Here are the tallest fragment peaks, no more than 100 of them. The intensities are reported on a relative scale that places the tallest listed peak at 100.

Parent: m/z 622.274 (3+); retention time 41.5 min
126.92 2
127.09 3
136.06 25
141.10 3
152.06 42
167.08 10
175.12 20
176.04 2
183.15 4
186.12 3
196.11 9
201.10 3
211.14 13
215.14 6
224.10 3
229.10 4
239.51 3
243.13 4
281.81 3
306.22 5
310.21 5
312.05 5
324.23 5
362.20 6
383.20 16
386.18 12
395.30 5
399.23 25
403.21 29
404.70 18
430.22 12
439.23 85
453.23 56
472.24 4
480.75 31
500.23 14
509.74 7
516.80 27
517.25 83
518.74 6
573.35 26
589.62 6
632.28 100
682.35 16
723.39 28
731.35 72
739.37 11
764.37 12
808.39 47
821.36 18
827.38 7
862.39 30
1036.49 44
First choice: IERPGEGS[Phospho]PMVDNPMR
Estimated confidence: almost certain
Also possible: -
Mods: phosphorylation on S8
Bond coverage: 10 of 15
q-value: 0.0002
Taxon: Homo sapiens
Precursor neutral mass: 1863.800 Da
Residues whose order the peaks leave open: I1-E2, P4-E6, S8-P9, P14-M15
Interpreted peaks: 175.12 y1 | 201.10 internal PM-CO | 215.14 a2 | 229.10 internal PM | 243.13 b2 | 383.20 internal ERP | 386.18 y3-NH3 | 399.23 b3 | 403.21 y3 | 404.70 b8-H3PO4 2+ | 453.23 b9-H3PO4 2+ | 500.23 y4-NH3 | 517.25 y4 | 518.74 b10-H3PO4 2+ | 589.62 parent-H3PO4 3+ | 632.28 y5 | 682.35 b6 | 731.35 y6 | 739.37 b7 | 808.39 b8-H3PO4 | 827.38 y15-H3PO4 2+ | 862.39 y7 | 1036.49 b10-H3PO4

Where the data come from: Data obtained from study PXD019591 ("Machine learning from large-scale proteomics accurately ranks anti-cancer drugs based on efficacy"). The material is from Homo sapiens. The sample: material: cancer cell line. The peptides result from digestion with trypsin. Tandem mass spectra were obtained on Q Exactive Plus.